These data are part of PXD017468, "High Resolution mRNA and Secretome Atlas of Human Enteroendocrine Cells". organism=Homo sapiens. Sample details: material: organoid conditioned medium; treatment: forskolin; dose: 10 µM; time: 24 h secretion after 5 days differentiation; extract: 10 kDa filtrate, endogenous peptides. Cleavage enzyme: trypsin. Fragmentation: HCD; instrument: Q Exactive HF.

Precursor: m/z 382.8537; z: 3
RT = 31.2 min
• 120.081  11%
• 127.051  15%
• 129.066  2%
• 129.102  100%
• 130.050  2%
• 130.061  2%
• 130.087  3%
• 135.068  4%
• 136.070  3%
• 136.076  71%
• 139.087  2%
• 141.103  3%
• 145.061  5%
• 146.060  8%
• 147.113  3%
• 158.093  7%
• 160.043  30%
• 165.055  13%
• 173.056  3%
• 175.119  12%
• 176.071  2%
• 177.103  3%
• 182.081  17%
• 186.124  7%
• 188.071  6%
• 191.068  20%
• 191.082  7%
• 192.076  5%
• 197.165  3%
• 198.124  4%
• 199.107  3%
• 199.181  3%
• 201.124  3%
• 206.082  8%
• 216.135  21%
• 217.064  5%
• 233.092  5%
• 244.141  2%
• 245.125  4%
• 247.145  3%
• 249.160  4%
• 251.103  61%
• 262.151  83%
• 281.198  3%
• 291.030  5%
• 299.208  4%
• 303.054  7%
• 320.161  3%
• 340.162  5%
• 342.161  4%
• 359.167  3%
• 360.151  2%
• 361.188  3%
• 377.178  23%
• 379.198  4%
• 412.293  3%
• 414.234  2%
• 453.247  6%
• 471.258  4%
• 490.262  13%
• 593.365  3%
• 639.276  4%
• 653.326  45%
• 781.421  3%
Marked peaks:
  136.08 immonium Y
  158.09 y1-NH3
  175.12 y1
  198.12 int(SK-H2O)
  216.14 int(SK)
  244.14 y2-H2O
  245.13 y2-NH3
  251.10 a2
  262.15 y2
  359.17 y3-H2O
  360.15 y3-NH3
  361.19 int(YSK-H2O)
  377.18 y3
  379.20 int(YSK)
  490.26 y4
  639.28 b5-H2O
  653.33 y5
  781.42 y6
Leading candidate: DYSKYLDSR - 0.99
Modified residues: none | Formula: C50H75N13O18 | Mass error: +3.5 ppm | Matched intensity: 50% | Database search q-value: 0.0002 | From protein: Pro-glucagon (GCG, P01275) | Position in protein: 61-69 | Taxon: Homo sapiens